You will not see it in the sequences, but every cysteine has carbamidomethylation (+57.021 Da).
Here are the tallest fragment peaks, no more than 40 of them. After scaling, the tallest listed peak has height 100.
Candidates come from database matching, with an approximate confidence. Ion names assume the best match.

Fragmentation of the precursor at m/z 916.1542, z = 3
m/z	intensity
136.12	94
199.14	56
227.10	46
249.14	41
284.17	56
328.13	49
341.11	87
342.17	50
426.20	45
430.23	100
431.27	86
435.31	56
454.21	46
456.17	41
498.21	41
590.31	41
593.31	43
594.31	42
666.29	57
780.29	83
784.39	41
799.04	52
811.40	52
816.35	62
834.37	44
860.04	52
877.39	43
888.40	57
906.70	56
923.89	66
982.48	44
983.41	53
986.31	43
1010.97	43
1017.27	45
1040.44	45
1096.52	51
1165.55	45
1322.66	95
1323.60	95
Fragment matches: [(430.23, "y3"), (593.31, "y4"), (1096.52, "y8"), (1322.66, "y10"), (983.41, "y16^2"), (249.14, "a2"), (982.48, "y7 or b9"), (136.12, "imm Y"), (1323.60, "y10 13C")]
First choice: LYPIHSAISLSEIPENLYIYPWK
Confidence: highly likely
PTMs: none
Chemical formula: C133H196N28O35
Monoisotopic mass: 2745.4418 Da
Mass error: -0.4 ppm
Explained intensity: 27%
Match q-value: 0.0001
Source protein: Protein splicing site (Tery_1543, Q115K1)
Protein positions: 87-109
Protein's organism: Trichodesmium erythraeum

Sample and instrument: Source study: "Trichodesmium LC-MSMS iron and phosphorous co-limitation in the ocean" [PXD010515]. In terms of species, the sample is from Trichodesmium erythraeum IMS101. Experimental condition: strain: IMS101. The proteins were cleaved with trypsin. Instrument for these spectra: Orbitrap Fusion. Low-resolution MS/MS; allow 0.5 m/z on fragment masses.